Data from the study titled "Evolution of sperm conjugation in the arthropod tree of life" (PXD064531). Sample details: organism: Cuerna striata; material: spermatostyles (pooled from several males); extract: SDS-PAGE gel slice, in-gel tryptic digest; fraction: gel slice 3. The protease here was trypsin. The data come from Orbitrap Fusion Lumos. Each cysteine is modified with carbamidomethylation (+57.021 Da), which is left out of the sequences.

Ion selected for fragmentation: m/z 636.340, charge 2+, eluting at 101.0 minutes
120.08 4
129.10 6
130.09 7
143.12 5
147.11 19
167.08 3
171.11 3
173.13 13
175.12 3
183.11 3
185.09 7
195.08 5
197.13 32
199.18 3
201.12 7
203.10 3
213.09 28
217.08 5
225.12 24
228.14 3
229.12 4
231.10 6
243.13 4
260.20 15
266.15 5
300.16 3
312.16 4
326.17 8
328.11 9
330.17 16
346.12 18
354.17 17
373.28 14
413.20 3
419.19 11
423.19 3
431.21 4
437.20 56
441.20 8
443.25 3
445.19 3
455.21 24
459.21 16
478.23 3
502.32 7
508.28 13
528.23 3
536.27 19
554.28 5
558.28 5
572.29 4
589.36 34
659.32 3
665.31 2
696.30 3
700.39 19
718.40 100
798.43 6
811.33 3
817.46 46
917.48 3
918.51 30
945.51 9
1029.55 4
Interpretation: [Gln->pyro-Glu]-QLETVESELIK (0.99)
PTMs: cyclisation to pyroglutamate on the N-terminus
Molecular formula: C56H94N12O21
Calculated monoisotopic mass: 1270.6656 Da
Share of listed intensity explained: 83%
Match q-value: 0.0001
Protein: Oligomycin sensitivity conferral protein (g.11618, A0A1B6EK86)
Position in protein: 49-59
Measured neutral mass: 1270.665 Da
Matched peaks: 129.10 y1-H2O; 130.09 y1-NH3; 147.11 y1; 173.13 TV-CO internal; 183.11 TV-H2O internal; 197.13 a2; 201.12 TV internal; 203.10 ET-CO internal; 213.09 ET-H2O internal; 217.08 ES internal; 225.12 b2; 229.12 VE internal; 231.10 ET internal; 243.13 LE internal; 260.20 y2; 312.16 ETV-H2O internal; 326.17 a3; 328.11 ESE-H2O internal; 330.17 ETV internal; 346.12 ESE internal; 354.17 b3; 373.28 y3; 437.20 b4-H2O; 445.19 VESE internal; 455.21 b4; 459.21 ETVE internal; 502.32 y4; 536.27 b5-H2O; 554.28 b5; 589.36 y5; 665.31 b6-H2O; 700.39 y6-H2O; 718.40 y6; 817.46 y7; 918.51 y8; 1029.55 y9-H2O